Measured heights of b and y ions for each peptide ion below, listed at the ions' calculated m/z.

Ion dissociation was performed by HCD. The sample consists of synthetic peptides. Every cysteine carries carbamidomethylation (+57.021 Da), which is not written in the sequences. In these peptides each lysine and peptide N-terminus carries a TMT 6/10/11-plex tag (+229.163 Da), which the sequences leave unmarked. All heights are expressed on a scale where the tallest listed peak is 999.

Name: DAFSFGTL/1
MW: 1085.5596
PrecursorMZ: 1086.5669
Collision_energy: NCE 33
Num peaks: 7
345.197 669 b1
416.234 819 b2
563.303 919 b3
650.335 999 b4
797.403 440 b5
854.425 410 b6
955.472 310 b7

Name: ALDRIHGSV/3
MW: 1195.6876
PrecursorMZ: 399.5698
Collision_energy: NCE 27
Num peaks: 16
118.086 290 y1
205.118 260 y2
262.140 50 y3
301.207 30 b1
334.696 40 y6 2+
343.213 310 b4 2+
399.755 230 b5 2+
414.291 30 b2
448.751 10 y8 2+
468.285 899 b6 2+
496.796 869 b7 2+
512.283 20 y5
529.318 100 b3
540.312 999 b8 2+
668.384 20 y6
798.503 10 b5

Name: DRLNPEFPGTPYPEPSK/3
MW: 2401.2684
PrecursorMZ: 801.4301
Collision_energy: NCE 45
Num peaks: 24
251.153 40 b2 2+
280.684 80 y3 2+
307.695 10 b3 2+
345.197 90 b1
364.716 70 b4 2+
376.276 380 y1
413.243 70 b5 2+
463.308 300 y2
477.764 300 b6 2+
501.298 80 b2
551.298 90 b7 2+
560.361 999 y3
599.825 40 b8 2+
614.382 30 b3
628.335 60 b9 2+
689.403 80 y4
728.425 90 b4
786.456 210 y5
825.478 20 b5
949.519 20 y6
954.521 200 b6
1046.572 10 y7
1101.589 50 b7
1255.663 20 b9

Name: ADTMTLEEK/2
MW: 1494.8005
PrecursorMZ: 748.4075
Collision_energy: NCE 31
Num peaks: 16
301.207 330 b1
376.276 589 y1
416.234 999 b2
505.318 529 y2
517.282 320 b3
634.361 400 y3
648.322 330 b4
747.445 270 y4
749.370 370 b5
848.493 390 y5
862.454 270 b6
979.533 270 y6
991.497 470 b7
1080.581 679 y7
1120.539 370 b8
1195.608 350 y8

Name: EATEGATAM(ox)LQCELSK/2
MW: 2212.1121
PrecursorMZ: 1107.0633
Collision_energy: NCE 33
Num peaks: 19
359.213 845 b1
376.276 884 y1
430.250 692 b2
463.308 922 y2
531.298 538 b3
576.392 653 y3
660.340 999 b4
705.434 346 y4
717.362 461 b5
788.399 730 b6
865.465 577 y5
889.446 538 b7
960.484 577 b8
993.524 423 y6
1253.643 77 y8
1324.680 77 y9
1348.662 77 b11
1425.728 38 y10
1553.786 38 y12

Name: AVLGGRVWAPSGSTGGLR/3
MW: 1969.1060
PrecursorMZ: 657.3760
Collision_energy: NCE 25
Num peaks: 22
175.119 639 y1
301.207 260 b1
392.256 619 b6 2+
400.276 200 b2
416.220 500 y9 2+
441.790 210 b7 2+
451.738 90 y10 2+
513.360 160 b3
534.829 140 b8 2+
570.348 599 b9 2+
662.390 90 b11 2+
729.384 300 y15 2+
784.941 150 b14 2+
785.926 519 y16 2+
813.452 250 b15 2+
831.432 999 y9
835.460 629 y17 2+
841.962 609 b16 2+
898.504 789 b17 2+
902.469 290 y10
1088.548 250 y11
1187.617 350 y12

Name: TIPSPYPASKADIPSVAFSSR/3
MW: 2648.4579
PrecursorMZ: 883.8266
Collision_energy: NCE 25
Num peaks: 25
175.119 80 y1
262.151 20 y2
331.218 230 b1
349.183 20 y3
444.302 799 b2
567.289 40 y5
628.387 70 b4
750.945 110 b10 2+
753.389 20 y7
753.927 40 y12 2+
786.464 110 b11 2+
797.444 80 y13 2+
843.977 919 b12 2+
850.442 260 y8
881.488 210 y15 2+
900.519 300 b13 2+
963.526 440 y9
1011.547 140 y17 2+
1042.096 40 b16 2+
1055.062 40 y18 2+
1077.614 40 b17 2+
1078.553 60 y10
1103.589 999 y19 2+
1151.148 30 b18 2+
1160.131 110 y20 2+

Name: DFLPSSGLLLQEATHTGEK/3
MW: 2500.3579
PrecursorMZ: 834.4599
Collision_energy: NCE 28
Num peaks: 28
345.197 150 b1
376.276 320 y1
400.727 509 y5 2+
451.251 360 y6 2+
486.769 260 y7 2+
492.266 140 b2
505.318 120 y2
551.291 140 y8 2+
562.340 949 y3
605.350 889 b3
615.320 170 y9 2+
663.387 999 y4
671.862 330 y10 2+
789.434 120 b5
800.446 829 y5
901.494 509 y6
919.996 240 b15 2+
933.488 320 b7
949.015 569 y16 2+
970.520 480 b16 2+
972.531 370 y7
1046.572 460 b8
1079.091 170 y18 2+
1101.574 320 y8
1159.656 450 b9
1229.632 160 y9
1272.740 180 b10
1701.926 100 b14

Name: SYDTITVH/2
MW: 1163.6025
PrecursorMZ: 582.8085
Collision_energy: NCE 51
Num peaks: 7
156.077 799 y1
255.145 30 y2
317.202 210 b1
480.266 120 b2
595.292 999 b3
696.340 230 b4
809.424 20 b5

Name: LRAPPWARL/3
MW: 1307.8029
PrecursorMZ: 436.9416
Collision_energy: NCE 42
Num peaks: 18
132.102 50 y1
250.181 999 b2 2+
285.700 170 b3 2+
288.203 40 y2
321.690 50 y5 2+
334.226 240 b4 2+
343.254 290 b1
359.240 120 y3
370.216 40 y6 2+
382.753 290 b5 2+
475.792 170 b6 2+
483.785 30 y8 2+
499.355 60 b2
545.319 200 y4
570.393 10 b3
642.372 460 y5
739.425 170 y6
810.462 70 y7

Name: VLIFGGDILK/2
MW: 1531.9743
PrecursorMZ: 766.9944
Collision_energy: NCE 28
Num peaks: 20
329.239 979 b1
376.276 569 y1
442.323 999 b2
489.360 280 y2
489.795 20 y7 2+
555.407 989 b3
602.444 559 y3
602.879 10 y9 2+
702.475 450 b4
717.471 90 y4
759.497 140 b5
774.492 160 y5
816.518 60 b6
831.514 629 y6
931.545 460 b7
978.582 909 y7
1044.629 150 b8
1091.666 440 y8
1157.713 170 b9
1204.750 519 y9